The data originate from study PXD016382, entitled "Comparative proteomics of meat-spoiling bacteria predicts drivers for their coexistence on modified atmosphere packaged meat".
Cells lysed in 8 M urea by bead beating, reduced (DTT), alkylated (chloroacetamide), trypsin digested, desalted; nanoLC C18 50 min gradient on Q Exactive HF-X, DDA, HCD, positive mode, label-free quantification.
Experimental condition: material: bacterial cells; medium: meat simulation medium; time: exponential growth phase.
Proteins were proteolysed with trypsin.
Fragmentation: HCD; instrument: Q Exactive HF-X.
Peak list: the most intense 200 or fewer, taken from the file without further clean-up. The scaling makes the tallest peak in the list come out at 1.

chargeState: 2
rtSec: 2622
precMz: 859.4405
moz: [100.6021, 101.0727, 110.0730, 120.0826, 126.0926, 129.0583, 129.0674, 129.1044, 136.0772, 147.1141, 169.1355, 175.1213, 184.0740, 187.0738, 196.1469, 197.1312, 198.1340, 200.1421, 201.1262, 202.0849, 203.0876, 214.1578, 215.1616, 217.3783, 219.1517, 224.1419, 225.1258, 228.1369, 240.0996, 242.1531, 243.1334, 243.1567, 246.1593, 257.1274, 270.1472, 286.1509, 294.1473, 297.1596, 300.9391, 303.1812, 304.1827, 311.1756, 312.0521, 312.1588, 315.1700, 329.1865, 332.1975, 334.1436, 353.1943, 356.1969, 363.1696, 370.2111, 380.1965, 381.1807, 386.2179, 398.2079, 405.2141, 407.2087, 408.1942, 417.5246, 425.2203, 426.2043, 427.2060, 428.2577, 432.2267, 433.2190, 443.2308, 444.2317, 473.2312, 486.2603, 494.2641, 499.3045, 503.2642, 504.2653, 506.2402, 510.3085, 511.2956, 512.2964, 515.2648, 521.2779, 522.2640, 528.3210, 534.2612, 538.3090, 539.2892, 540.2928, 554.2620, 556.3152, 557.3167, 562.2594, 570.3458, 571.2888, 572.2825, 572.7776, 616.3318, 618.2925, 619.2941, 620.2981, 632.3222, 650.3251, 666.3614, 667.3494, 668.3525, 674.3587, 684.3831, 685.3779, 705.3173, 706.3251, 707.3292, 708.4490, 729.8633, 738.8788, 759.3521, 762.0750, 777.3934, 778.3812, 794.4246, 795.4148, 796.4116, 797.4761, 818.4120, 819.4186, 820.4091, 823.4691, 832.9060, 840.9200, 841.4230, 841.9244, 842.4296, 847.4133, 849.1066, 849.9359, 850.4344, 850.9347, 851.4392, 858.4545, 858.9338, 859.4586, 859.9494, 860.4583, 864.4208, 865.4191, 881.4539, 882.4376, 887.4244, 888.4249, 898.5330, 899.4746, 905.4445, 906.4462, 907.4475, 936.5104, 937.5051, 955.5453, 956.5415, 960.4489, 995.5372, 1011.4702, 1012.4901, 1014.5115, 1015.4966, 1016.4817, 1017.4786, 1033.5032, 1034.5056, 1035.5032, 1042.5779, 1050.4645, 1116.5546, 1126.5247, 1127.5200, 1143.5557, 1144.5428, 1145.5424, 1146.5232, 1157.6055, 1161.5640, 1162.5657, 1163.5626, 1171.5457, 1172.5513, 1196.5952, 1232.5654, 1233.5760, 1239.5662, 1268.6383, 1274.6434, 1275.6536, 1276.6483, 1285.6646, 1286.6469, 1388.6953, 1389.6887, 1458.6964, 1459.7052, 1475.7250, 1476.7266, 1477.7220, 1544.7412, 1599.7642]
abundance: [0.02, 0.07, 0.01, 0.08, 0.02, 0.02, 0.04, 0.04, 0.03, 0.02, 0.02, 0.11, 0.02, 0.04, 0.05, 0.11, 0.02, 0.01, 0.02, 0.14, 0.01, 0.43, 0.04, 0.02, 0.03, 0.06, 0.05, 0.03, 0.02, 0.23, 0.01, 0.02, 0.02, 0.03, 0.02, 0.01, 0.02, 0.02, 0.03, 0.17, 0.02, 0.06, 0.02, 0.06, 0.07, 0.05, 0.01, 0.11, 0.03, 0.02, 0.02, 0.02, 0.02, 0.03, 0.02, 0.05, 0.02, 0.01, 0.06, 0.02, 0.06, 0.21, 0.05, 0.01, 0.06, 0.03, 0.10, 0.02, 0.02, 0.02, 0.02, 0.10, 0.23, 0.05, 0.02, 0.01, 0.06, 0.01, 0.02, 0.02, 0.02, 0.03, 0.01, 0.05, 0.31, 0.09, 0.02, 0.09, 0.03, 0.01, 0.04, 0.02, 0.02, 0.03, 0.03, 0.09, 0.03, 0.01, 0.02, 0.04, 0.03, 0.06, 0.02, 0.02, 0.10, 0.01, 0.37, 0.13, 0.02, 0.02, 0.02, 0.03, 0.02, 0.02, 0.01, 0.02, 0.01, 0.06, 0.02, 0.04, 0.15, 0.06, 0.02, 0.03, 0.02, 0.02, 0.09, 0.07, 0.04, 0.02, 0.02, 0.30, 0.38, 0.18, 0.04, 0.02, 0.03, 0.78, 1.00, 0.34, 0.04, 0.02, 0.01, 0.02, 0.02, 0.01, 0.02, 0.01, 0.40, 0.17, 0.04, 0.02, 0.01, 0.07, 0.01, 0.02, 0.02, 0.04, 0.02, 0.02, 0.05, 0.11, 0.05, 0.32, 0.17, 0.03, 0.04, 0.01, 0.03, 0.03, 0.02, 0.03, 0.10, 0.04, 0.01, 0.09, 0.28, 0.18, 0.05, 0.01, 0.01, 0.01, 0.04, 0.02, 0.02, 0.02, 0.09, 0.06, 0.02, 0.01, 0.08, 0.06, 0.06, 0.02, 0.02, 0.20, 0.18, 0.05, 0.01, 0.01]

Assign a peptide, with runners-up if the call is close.
GEFVENSGTINAPINR
P(correct): 98%

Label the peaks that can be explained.
175.1213 is y1, 499.3045 is y4, 570.3458 is y5, 684.3831 is y6, 797.4761 is y7, 955.5453 is y9, 1042.5779 is y10, 1285.6646 is y12, 187.0738 is b2, 334.1436 is b3, 433.2190 is b4, 562.2594 is b5, 1268.6383 is y12-NH3, 1016.4817 is b10-H2O, 534.2612 is a5, 850.4344 is prec-H2O²⁺, 120.0826 is Imm-F, 850.9347 is prec-H2O²⁺ 13C, 851.4392 is prec-H2O²⁺ 13C2, 956.5415 is y9 13C, 1017.4786 is b10-H2O 13C
Another precursor seems to contribute: QISNLQQSISDAEQR, charge 2, m/z 858.93; its peaks: 242.1531 is b2, 303.1812 is y2, 329.1865 is b3, 432.2267 is y3, 443.2308 is b4, 503.2642 is y4, 556.3152 is b5, 618.2925 is y5, 818.4120 is y7, 899.4746 is b8, 905.4445 is y8, 1033.5032 is y9, 1161.5640 is y10, 1274.6434 is y11, 1388.6953 is y12, 1475.7250 is y13